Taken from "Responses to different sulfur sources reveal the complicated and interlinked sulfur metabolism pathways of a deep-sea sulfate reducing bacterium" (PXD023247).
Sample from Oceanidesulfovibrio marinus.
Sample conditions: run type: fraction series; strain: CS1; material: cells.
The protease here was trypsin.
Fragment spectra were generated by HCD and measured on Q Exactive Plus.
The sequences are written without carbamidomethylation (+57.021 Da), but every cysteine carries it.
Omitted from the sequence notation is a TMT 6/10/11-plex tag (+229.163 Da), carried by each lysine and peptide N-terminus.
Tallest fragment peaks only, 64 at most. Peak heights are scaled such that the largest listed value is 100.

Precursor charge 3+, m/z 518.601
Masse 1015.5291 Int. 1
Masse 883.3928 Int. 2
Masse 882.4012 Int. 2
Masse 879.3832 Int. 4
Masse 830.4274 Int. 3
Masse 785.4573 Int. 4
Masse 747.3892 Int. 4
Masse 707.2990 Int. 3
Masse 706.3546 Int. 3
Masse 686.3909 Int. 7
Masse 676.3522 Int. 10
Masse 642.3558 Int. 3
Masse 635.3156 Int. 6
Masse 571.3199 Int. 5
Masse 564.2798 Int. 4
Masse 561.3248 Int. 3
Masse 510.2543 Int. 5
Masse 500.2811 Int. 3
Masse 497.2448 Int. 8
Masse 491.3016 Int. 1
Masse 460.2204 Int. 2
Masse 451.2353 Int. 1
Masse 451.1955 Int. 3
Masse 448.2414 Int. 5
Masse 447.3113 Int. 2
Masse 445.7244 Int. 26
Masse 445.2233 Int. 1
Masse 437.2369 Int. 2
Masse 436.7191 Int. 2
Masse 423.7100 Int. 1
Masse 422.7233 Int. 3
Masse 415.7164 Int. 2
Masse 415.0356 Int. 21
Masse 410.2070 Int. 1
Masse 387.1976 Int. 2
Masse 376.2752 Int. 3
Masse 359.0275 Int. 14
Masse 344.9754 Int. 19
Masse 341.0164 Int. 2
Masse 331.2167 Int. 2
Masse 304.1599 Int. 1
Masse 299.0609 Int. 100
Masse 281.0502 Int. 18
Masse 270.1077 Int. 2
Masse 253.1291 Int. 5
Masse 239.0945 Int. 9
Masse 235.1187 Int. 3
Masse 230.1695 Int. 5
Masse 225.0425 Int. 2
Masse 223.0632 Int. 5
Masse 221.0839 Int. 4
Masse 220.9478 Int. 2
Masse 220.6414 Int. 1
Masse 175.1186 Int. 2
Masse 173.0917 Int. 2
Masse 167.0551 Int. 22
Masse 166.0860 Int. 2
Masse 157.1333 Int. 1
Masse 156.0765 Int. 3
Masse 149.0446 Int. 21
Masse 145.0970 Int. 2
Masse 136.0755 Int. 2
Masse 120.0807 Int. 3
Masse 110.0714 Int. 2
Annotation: 175.1186 [y_1], 230.1695 [intact tag], 304.1599 [y_2], 387.1976 [y_3-CH4SO], 448.2414 [b_2], 451.1955 [y_3], 500.2811 [y_4-CH4SO], 561.3248 [b_3], 564.2798 [y_4], 571.3199 [y_5-CH4SO], 635.3156 [y_5], 642.3558 [y_6-CH4SO], 676.3522 [b_4], 706.3546 [y_6], 747.3892 [b_5], 830.4274 [b_6-H2O]
Best match: SMLDATAAIM[+15.9949]ER
Posterior probability: 0.90
Close rivals: nothing close
Modifications: oxidation on M10
Monoisotopic mass: 1552.7792 Da
Share of listed intensity explained: 15%
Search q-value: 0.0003